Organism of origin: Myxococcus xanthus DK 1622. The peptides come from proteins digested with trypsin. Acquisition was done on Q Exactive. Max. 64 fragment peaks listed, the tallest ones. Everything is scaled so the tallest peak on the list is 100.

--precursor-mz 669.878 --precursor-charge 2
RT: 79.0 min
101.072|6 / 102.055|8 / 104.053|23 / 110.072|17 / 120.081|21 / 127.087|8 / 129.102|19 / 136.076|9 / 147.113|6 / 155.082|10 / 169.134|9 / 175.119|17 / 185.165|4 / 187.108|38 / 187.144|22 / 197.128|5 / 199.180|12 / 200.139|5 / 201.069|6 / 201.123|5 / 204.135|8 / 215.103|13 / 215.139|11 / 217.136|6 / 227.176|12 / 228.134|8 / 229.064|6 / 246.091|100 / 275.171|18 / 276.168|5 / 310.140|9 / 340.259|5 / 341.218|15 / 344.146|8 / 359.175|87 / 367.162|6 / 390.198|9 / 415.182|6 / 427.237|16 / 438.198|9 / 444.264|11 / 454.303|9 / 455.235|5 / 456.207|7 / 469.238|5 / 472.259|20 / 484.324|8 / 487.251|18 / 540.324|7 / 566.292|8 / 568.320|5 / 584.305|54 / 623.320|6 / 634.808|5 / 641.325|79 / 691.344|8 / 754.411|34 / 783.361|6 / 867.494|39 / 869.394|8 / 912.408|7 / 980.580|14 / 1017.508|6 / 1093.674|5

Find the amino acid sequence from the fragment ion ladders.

The 2+ precursor at m/z 669.878 corresponds to a neutral mass of 1337.741 Da.

y ladder (C-terminus first), start = water + proton (19.018):
y1 147.113: +128.095 = K
y2 204.135: +57.022 = G
y3 275.171: +71.036 = A
y4 390.198: +115.027 = possibly D
y5 487.251: +97.053 = P
y6 584.305: +97.054 = P
y7 641.325: +57.020 = G
y8 754.411: +113.086 = L/I
y9 867.494: +113.083 = L/I
y10 980.580: +113.086 = L/I
MH+ minus the last y ion: 358.17 = an unread stretch

The b ions, taken from the N-terminus, build up from a proton (1.007):
b2 246.091: +245.084 = a gap (could be M + N, in either order)
b3 359.175: +113.084 = L/I
b4 472.259: +113.084 = L/I

Putting the steps together: <245.084>LLLLGPP<115.027>AGK. This is not a full sequence. Read L as L or I.

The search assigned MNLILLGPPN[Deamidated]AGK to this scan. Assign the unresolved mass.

245.084: MN, 245.083 by calculation
115.027: N[Deamidated], 115.027 by calculation
The whole peptide comes to 1337.738 Da, against 1337.741 measured.

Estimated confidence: 99%
Ion assignments:
immonium M: 104.053
GP-CO internal: 127.087
y1-H2O: 129.102
y1: 147.113
GP internal: 155.082
y2-NH3: 187.108
LI-CO internal: 199.180
NL-CO internal: 200.139
y2: 204.135
LI internal: 227.176
NL internal: 228.134
b2-NH3: 229.064
b2: 246.091
y3: 275.171
PPN[Deamidated] internal: 310.140
LIL internal: 340.259
NLI internal: 341.218
b3: 359.175
GPPN[Deamidated] internal: 367.162
y4: 390.198
PPN[Deamidated]AG internal: 438.198
a4: 444.264
NLIL internal: 454.303
b4-NH3: 455.235
b4: 472.259
y5: 487.251
b5-NH3: 568.320
y6: 584.305
y7: 641.325
y8: 754.411
y9: 867.494
y10: 980.580